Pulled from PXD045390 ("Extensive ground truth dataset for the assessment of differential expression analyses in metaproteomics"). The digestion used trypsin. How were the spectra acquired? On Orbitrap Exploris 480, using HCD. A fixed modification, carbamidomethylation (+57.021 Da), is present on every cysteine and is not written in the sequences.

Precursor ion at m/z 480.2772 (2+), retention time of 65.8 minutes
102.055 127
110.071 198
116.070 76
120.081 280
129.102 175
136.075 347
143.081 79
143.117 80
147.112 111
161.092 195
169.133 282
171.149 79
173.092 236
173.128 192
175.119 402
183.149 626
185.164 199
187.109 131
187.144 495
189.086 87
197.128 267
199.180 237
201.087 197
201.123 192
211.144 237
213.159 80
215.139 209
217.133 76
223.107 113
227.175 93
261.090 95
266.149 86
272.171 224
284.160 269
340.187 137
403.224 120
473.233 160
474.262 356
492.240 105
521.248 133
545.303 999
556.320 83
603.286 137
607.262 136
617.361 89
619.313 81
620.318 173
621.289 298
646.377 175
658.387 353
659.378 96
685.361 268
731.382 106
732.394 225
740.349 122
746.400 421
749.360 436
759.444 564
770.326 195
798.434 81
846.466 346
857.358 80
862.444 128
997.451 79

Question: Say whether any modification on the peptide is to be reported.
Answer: Modifications to report: none.

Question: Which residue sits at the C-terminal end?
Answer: Arginine, R.

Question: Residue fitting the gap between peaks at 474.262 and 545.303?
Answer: That is a gap of 71.041, so it matches alanine (A) (residue mass 71.037).

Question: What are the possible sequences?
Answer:
  LSTIAALDR | confident, 99%

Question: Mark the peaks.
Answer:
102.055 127 none
110.071 198 none
116.070 76 none
120.081 280 none
129.102 175 none
136.075 347 none
143.081 79 none
143.117 80 none
147.112 111 none
161.092 195 none
169.133 282 none
171.149 79 none
173.092 236 none
173.128 192 a2
175.119 402 y1
183.149 626 none
185.164 199 none
187.109 131 none
187.144 495 none
189.086 87 none
197.128 267 none
199.180 237 none
201.087 197 none
201.123 192 b2
211.144 237 none
213.159 80 none
215.139 209 none
217.133 76 none
223.107 113 none
227.175 93 none
261.090 95 none
266.149 86 none
272.171 224 none
284.160 269 b3-H2O
340.187 137 none
403.224 120 none
473.233 160 none
474.262 356 y4
492.240 105 none
521.248 133 none
545.303 999 y5
556.320 83 none
603.286 137 none
607.262 136 none
617.361 89 none
619.313 81 none
620.318 173 none
621.289 298 none
646.377 175 none
658.387 353 y6
659.378 96 none
685.361 268 none
731.382 106 none
732.394 225 none
740.349 122 none
746.400 421 none
749.360 436 none
759.444 564 none
770.326 195 none
798.434 81 none
846.466 346 y8
857.358 80 none
862.444 128 none
997.451 79 none